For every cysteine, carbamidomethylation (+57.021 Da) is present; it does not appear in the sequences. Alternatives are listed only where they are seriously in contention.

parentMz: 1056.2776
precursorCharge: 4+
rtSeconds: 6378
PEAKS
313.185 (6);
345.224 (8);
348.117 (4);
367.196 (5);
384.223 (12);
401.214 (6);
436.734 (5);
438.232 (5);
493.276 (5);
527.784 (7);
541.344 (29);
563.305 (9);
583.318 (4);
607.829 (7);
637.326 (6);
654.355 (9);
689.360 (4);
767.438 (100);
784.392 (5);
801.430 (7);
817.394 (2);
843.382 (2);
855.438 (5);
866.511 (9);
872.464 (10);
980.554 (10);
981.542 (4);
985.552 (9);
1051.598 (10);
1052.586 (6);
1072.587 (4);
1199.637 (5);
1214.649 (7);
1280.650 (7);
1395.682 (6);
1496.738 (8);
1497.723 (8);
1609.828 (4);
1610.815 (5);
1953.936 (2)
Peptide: QALAAQAFALSAAYDSAIATWFSEQLTDNDANVPEPVVAR (prob. 99%)
PTMs: none
Elemental formula: C188H285N49O62
Theoretical neutral mass: 4221.0655 Da
Mass error: +3.7 ppm
Intensity explained: 79%
Organism: Phaeodactylum tricornutum
Labelled peaks: 767.438 = y7 | 541.344 = y5 | 384.223 = b4 | 872.464 = b9 | 1051.598 = y10 | 980.554 = y9 | 866.511 = y8 | 985.552 = b10 | 654.355 = b7 | 1496.738 = y14 | 345.224 = y3 | 801.430 = b8 | 1214.649 = b13 | 1280.650 = y12 | 637.326 = b7-NH3 | 1395.682 = y13 | 313.185 = b3 | 367.196 = b4-NH3 | 438.232 = b5-NH3 | 784.392 = b8-NH3 | 855.438 = b9-NH3 | 583.318 = b6 | 1609.828 = y15 | 1072.587 = b11 | 1953.936 = y18

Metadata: In terms of species, the sample is from Phaeodactylum tricornutum. Recorded for this sample: material: cells. The digestion used trypsin. Measured on Q Exactive Plus.